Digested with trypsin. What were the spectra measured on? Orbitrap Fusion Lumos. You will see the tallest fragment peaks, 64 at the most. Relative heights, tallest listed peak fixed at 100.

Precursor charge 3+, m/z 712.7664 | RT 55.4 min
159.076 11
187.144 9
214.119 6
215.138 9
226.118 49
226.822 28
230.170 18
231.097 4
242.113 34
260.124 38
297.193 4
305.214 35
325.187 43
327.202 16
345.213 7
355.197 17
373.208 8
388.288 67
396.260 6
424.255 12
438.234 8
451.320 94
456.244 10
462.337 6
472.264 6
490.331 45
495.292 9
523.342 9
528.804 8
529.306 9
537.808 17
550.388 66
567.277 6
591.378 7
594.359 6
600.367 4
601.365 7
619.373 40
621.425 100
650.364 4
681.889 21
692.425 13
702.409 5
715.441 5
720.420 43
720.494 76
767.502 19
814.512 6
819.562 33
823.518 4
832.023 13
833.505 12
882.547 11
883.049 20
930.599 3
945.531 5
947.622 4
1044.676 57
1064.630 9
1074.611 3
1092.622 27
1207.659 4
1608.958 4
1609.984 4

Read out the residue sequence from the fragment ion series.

The precursor at m/z 712.7664 with charge 3+ has a neutral mass of 2135.277 Da.

y ions in order from the C-terminus, measured from water plus a proton (19.018):
y1 451.320: +432.302 = K(+304.21)
y2 550.388: +99.068 = V
y3 621.425: +71.037 = A
y4 720.494: +99.069 = V
y5 819.562: +99.068 = V
y6 947.622: +128.060 = Q
y7 1044.676: +97.054 = P
MH+ minus the last y ion: 1091.61 = an unread stretch

b series, read from the N-terminus, starting from a proton (1.007):
b2 159.076: +158.069 = a mass that would fit A + S, or G + T
b3 260.124: +101.048 = T
b4 373.208: +113.084 = L/I
b? 1092.622: +719.414 = an unread stretch

Result: (158.069 Da)TL(719.414 Da)PQVVAVK[TMTpro], incomplete where a mass is shown. Read L as L or I.

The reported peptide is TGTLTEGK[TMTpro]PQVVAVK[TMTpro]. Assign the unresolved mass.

TG weighs 158.069, for the gap of 158.069.
TEGK[TMTpro] weighs 719.414, for the gap of 719.414.
The peptide's calculated mass is 2135.281 Da.

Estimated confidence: confident, 99%
Peak assignments: y3 621.425, y1 451.320, y4 720.494, y2 550.388, y7 1044.676, internal PQ 226.118, internal GK[TMTpro] 490.331, internal PQV 325.187, internal TEGK[TMTpro] 720.420, internal EGK[TMTpro] 619.373, b3 260.124, intact tag 305.214, b3-H2O 242.113, y5 819.562, b8 1092.622, y11^2 M+1 883.049, y9^2 767.502, b4-H2O 355.197, b8-H2O^2 537.808, internal QVV 327.202, y10^2 832.023, internal PQVV 424.255, y11^2 882.547, b2 159.076, b5-H2O 456.244, a8 1064.630, internal TL-CO 187.144, internal PQVVA 495.292, internal TL 215.138, b4 373.208, a4 345.213, internal EGK[TMTpro]-H2O 601.365, internal GK[TMTpro]-CO 462.337, internal PQVVAV 594.359, internal GK[TMTpro]PQ 715.441, y6 947.622, internal TE 231.097, b10-H2O^2 650.364, y6-NH3 930.599, b8-H2O 1074.611